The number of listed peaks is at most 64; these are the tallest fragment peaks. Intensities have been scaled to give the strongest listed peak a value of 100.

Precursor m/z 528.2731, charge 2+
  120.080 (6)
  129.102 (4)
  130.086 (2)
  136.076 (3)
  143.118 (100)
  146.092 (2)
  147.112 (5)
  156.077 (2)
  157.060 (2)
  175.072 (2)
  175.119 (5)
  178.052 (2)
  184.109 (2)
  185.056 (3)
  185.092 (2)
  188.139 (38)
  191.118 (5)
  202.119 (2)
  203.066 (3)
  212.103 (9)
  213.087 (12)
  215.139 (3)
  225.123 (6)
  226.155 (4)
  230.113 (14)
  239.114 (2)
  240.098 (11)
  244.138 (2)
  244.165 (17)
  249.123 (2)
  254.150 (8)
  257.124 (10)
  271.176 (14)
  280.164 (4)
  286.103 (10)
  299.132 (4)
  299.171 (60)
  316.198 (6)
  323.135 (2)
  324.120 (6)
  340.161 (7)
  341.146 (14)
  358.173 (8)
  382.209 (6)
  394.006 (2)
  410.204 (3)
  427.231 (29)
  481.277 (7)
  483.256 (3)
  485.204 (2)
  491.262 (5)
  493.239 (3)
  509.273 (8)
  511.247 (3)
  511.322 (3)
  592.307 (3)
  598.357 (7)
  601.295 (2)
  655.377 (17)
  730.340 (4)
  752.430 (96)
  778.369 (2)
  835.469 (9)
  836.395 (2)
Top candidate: DSTPGSGPLPK
Reliability: 99%
Lower-ranked matches: none
Modifications: none
Chemical formula: C45H74N12O17
Calculated mass: 1054.5295 Da
Protein match: Splicing factor, arginine/serine-rich 19 (Scaf1, Q5U4C3)
Species: Mus musculus
Assignments: 147.112 y1 | 244.165 y2 | 511.322 y5 | 598.357 y6 | 655.377 y7 | 752.430 y8 | 203.066 b2 | 129.102 y1-H2O | 130.086 y1-NH3 | 226.155 y2-H2O | 835.469 y9-H2O | 185.056 b2-H2O | 286.103 b3-H2O | 175.072 a2 | 509.273 PGSGPL internal

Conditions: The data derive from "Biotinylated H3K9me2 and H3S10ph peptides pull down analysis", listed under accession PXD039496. Taxonomy: Mus musculus. The sample: strain: EGFP-SSC cell line; material: spermatogonial stem cell lysate; treatment: H3S10ph peptide bait; time: 48 h differentiation co-culture; extract: biotin-streptavidin peptide pull-down, on-bead digest. Digestion enzyme: trypsin. Instrument = Orbitrap Fusion Lumos. Multiply charged fragments may be listed at their singly charged m/z, since the data were charge-deconvoluted.